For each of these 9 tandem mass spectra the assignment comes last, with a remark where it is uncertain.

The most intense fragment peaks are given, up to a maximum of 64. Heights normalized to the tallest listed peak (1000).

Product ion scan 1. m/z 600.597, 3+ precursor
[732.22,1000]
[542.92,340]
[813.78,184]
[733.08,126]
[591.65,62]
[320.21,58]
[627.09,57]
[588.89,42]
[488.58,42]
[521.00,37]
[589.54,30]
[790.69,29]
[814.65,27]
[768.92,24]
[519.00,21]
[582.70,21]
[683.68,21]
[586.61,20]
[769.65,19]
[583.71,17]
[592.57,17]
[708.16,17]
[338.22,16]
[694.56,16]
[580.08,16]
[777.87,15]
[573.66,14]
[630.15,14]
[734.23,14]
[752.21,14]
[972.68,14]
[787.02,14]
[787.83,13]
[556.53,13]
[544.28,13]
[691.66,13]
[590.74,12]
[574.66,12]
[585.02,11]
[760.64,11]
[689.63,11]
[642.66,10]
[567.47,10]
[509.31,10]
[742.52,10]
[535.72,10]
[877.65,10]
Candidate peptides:
- SSYPLPDYHFDDESK | favoured, 75%
Labelled peaks:
521.00 → y8^2+
683.68 → y11^2+
732.22 → y12^2+
813.78 → y13^2+
542.92 → y13^3+
320.21 → b3-18

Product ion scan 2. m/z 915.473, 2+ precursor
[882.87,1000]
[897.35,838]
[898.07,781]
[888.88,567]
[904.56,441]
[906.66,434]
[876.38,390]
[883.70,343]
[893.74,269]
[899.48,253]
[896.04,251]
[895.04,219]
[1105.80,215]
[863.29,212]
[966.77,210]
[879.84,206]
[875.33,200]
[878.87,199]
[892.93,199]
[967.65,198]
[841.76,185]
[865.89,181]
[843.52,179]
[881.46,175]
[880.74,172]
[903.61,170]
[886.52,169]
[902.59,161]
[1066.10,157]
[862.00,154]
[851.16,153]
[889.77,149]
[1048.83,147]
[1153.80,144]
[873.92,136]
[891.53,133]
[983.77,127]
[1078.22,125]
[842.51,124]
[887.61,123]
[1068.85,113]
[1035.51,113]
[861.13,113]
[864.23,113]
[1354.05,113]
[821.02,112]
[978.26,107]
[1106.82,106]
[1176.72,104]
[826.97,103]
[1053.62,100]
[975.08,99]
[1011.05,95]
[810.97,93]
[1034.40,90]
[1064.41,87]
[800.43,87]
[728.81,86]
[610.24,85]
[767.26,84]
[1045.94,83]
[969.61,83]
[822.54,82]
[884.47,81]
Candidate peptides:
- ERAEQQLQGLTVSNEK | outside chance, 25%
Labelled peaks:
851.16 → y15^2+
906.66 → parent-18^2+

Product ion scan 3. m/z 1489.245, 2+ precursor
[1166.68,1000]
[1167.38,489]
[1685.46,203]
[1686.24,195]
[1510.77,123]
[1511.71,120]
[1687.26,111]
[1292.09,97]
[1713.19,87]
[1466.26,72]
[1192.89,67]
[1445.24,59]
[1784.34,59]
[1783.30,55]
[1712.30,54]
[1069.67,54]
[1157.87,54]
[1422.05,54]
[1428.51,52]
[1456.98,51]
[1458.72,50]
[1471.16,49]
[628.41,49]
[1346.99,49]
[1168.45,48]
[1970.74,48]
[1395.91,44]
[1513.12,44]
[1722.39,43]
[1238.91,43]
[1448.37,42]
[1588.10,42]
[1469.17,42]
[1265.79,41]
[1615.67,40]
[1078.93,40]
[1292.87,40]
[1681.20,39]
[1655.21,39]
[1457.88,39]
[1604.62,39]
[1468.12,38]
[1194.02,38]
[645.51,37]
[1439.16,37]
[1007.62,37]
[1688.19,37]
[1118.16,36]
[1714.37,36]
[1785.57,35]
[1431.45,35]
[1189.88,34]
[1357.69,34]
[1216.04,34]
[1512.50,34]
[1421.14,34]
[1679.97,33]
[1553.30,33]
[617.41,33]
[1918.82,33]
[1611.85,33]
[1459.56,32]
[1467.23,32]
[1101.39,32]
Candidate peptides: unassigned

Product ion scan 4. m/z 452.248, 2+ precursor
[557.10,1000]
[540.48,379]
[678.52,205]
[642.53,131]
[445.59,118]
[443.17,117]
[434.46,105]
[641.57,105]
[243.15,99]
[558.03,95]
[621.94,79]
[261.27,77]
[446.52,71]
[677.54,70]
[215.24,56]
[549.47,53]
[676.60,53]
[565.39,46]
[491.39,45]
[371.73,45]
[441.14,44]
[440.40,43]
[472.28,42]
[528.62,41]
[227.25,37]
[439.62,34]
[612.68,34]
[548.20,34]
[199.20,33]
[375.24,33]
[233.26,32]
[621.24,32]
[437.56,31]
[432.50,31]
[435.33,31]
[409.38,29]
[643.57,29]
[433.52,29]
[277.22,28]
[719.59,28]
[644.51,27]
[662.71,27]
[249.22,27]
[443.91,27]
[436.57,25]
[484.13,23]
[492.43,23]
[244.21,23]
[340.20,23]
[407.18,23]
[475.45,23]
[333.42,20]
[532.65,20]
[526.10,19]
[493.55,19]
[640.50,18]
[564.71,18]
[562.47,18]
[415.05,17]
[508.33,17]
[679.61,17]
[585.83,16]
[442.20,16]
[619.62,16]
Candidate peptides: none found

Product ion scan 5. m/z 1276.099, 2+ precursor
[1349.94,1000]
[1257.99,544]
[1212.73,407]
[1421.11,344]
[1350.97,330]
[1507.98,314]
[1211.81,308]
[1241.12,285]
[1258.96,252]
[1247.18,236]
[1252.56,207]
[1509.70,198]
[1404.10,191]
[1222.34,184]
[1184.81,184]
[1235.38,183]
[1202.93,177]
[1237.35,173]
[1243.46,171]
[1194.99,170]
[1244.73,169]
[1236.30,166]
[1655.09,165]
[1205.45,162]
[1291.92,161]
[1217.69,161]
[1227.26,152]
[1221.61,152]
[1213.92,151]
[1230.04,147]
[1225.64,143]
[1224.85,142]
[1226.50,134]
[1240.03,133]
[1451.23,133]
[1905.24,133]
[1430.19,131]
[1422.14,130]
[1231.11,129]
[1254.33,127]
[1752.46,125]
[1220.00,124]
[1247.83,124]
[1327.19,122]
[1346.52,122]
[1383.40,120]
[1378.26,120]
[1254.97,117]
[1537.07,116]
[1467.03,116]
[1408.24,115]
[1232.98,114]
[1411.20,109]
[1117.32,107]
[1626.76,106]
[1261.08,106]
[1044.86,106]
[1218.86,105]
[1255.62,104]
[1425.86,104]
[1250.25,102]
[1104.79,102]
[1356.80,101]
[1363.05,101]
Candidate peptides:
- ILEQYSYFSAPTM[+15.9949]LQGSEEDVK | uncertain, 60%
Labelled peaks:
1349.94 → y12
1421.11 → y13
1507.98 → y14
1655.09 → y15
1905.24 → y17
1220.00 → y21^2+
1044.86 → b8
1202.93 → b10
1184.81 → b10-18
1350.97 → y12 M+1
1422.14 → y13 M+1

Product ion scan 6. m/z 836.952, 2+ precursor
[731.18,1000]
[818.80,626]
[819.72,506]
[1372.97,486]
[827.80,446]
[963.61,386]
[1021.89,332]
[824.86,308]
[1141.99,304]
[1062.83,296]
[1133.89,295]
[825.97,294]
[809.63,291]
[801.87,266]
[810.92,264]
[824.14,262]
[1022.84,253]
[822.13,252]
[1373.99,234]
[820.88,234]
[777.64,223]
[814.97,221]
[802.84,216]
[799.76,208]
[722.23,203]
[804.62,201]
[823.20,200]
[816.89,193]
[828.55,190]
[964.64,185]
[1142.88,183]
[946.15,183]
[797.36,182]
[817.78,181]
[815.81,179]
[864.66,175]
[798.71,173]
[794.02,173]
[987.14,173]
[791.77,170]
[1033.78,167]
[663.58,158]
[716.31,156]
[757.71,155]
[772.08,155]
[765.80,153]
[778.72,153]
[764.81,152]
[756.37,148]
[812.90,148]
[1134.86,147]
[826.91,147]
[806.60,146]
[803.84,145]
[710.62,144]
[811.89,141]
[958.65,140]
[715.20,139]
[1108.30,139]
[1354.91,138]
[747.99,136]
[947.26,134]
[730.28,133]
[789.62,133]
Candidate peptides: unassigned

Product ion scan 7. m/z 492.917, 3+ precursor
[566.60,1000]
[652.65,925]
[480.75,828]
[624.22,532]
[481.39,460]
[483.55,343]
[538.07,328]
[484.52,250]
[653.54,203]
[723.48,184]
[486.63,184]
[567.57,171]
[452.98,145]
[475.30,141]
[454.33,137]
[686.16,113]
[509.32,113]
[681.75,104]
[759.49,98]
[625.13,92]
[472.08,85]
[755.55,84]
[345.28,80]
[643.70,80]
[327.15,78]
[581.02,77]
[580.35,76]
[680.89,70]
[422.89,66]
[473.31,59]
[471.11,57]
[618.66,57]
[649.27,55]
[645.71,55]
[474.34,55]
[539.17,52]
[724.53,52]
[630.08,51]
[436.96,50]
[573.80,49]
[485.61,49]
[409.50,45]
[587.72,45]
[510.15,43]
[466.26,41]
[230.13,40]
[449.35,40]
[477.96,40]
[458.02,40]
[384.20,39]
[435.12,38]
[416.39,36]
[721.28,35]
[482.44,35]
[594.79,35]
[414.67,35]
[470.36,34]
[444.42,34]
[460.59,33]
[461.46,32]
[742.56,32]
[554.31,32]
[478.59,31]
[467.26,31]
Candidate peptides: not identified

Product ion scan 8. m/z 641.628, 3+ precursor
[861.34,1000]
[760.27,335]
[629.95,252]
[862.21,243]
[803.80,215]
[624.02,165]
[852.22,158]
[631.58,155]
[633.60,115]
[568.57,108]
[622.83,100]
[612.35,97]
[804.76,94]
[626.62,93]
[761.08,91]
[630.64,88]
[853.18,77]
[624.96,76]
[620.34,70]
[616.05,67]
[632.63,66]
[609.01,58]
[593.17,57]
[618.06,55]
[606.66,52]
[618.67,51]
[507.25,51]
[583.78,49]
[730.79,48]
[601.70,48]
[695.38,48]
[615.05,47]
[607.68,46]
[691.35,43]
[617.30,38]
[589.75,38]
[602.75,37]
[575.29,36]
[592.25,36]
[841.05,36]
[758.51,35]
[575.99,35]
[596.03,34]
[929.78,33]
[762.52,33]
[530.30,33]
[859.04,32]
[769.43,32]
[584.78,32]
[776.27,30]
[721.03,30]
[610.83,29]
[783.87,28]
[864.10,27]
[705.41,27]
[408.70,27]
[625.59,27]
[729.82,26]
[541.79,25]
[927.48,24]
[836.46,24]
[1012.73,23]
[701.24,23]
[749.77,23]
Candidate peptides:
- AMDSPQGASASGSM[+15.9949]QRPTK | uncertain, 45%
Labelled peaks:
760.27 → y15^2+
803.80 → y16^2+
861.34 → y17^2+

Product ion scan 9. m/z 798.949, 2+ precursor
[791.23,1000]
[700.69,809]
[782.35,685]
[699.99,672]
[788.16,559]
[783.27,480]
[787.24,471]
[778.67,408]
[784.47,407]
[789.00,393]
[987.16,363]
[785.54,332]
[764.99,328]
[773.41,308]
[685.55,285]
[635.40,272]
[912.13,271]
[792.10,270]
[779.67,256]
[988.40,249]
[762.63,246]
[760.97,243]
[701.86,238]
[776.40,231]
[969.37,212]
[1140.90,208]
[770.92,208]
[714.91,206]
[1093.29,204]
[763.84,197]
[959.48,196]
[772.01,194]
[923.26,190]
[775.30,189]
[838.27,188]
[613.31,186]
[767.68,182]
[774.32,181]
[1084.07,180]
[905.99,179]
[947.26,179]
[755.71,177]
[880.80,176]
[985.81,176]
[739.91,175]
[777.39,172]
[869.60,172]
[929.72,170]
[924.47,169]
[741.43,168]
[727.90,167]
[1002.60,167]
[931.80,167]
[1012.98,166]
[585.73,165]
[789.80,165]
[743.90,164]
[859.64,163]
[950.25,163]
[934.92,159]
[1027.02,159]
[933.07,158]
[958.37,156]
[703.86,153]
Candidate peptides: not identified

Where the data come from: The sample was obtained from Selaginella moellendorffii. Digestion of the proteins employed trypsin. Measurements were performed with Orbitrap Fusion Lumos as the instrument. MS2 resolution: low (0.5 m/z tolerance).